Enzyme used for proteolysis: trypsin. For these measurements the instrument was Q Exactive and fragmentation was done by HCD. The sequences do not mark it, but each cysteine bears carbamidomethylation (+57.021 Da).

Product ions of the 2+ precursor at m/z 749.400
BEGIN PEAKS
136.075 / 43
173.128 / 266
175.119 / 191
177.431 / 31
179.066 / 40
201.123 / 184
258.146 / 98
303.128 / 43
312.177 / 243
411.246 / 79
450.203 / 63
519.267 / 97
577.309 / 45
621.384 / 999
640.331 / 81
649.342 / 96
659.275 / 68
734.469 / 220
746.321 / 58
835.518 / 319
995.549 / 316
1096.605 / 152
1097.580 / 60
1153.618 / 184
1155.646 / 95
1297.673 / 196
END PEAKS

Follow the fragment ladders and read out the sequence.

For the precursor at m/z 749.400 in charge state 2+, the neutral mass is 1496.785 Da.

Stepping through the y ions from the C-terminus, beginning from water plus a proton (19.018):
y1 175.119: +156.101 = R
y2 312.177: +137.058 = H
y3 411.246: +99.069 = V
y5 621.384: +210.138 = a gap that could be L/I + P
y6 734.469: +113.085 = L/I
y7 835.518: +101.049 = T
y8 995.549: +160.031 = C(+57.02)
y9 1096.605: +101.056 = T
y10 1153.618: +57.013 = G
y12 1297.673: +144.055 = a gap that could be G + S
What remains between the final y ion and the whole peptide (MH+)? 200.12 = a gap that could be L/I + S, or T + V

The b-ion series, read from the N-terminus, with a start of 1.007 (one proton):
b2 201.123: +200.116 = a gap that could be L/I + S, or T + V
b3 258.146: +57.023 = G

Joining the ladders at b 258.146 and y 1153.618: 87.04 = S

Together the steps give [gap 200.116]GSGTCTL[gap 210.138]VHR, with each open stretch written as its mass. Mass does not tell L from I, so L stands for either.

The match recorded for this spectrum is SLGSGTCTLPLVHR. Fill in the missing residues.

200.116: SL, 200.116 by calculation
210.138: PL, 210.137 by calculation
Peptide mass: 1496.777 Da (calculated).

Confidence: 99%
Interpreted peaks: 175.119 is y1, 312.177 is y2, 411.246 is y3, 621.384 is y5, 734.469 is y6, 835.518 is y7, 995.549 is y8, 1096.605 is y9, 1153.618 is y10, 577.309 is y10²⁺, 1297.673 is y12, 649.342 is y12²⁺, 201.123 is b2, 258.146 is b3, 640.331 is y12-H2O²⁺, 746.321 is b8-H2O, 173.128 is a2